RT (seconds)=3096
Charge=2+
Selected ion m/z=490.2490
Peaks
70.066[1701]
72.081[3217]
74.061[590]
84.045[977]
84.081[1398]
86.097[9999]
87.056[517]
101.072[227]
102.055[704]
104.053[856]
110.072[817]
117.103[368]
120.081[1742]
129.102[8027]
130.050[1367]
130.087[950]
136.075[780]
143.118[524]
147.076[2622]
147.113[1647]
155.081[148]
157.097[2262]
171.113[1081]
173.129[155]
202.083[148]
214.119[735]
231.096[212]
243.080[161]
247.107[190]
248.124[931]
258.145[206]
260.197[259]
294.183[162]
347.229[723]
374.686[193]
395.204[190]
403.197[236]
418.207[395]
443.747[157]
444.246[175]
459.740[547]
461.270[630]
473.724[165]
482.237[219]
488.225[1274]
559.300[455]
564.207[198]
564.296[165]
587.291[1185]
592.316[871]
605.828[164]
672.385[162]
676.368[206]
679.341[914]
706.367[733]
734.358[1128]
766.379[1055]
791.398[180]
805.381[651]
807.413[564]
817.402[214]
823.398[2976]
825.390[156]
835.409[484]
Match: (carb)-LGSSMNSIK
How sure: very high, 99%
PTMs: carbamylation on the N-terminus
Elemental formula: C39H70N12O15S
Monoisotopic mass: 978.4804 Da
Precursor error: +3.1 ppm
Share of listed intensity explained: 56%
Cleavages seen: 8 of 8
Protein: ERC protein 2 (ERC2, O15083)
Protein positions: 175-183
Protein's organism: Homo sapiens
Stretches of unproven order: none
Ion assignments:
* 147.113 = y1
* 260.197 = y2
* 347.229 = y3
* 461.270 = y4
* 592.316 = y5
* 679.341 = y6
* 766.379 = y7
* 823.398 = y8
* 157.097 = b1
* 214.119 = b2
* 130.087 = y1-NH3
* 444.246 = y4-NH3
* 374.686 = y7-H2O++
* 805.381 = y8-H2O
* 403.197 = y8-H2O++
* 129.102 = a1
* 202.083 = internal NS
* 84.081 = imm K-NH3
* 86.097 = imm L/I
* 87.056 = imm N
* 104.053 = imm M

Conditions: Sample from Homo sapiens. Sample conditions: strain: U2OS; treatment: hydroxyurea; time: 24 h; extract: His10-SUMO-2 conjugate purification (denaturing). The digest was prepared with trypsin. MS/MS fragmentation: HCD.